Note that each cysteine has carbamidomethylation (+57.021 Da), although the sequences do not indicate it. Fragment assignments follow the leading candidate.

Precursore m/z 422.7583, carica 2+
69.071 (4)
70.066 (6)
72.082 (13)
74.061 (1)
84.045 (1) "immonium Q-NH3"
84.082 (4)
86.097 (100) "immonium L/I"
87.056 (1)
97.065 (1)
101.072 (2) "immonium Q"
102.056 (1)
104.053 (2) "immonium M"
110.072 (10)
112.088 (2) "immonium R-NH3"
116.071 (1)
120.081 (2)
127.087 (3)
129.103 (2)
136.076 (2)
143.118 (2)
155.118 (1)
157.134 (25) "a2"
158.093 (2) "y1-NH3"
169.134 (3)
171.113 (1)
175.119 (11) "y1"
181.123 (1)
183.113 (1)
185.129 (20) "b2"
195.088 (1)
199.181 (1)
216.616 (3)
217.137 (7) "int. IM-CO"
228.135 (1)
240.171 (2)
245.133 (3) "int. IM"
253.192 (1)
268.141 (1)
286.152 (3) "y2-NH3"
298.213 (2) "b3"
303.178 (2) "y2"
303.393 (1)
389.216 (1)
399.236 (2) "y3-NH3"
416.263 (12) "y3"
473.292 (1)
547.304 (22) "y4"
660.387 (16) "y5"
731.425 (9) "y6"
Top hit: IAIMLQR (confident, 99%)
Mods: none
Chemical formula: C37H69N11O9S
Monoisotopic mass: 843.5000 Da
Precursor mass error: +2.4 ppm
Share of listed intensity explained: 76%
Backbone bonds with an ion: 6 of 6
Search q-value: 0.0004
Observed mass: 843.502 Da
Residues whose order the peaks leave open: none

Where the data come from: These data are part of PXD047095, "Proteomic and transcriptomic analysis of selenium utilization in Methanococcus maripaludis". Origin (species): Methanococcus maripaludis. Recorded for this sample: strain: JJ (DSM 2067); genome: CP026606; material: cells; medium: McSe medium. Protein cleavage by trypsin. Peptides were fragmented with HCD and the spectra were recorded on Q Exactive.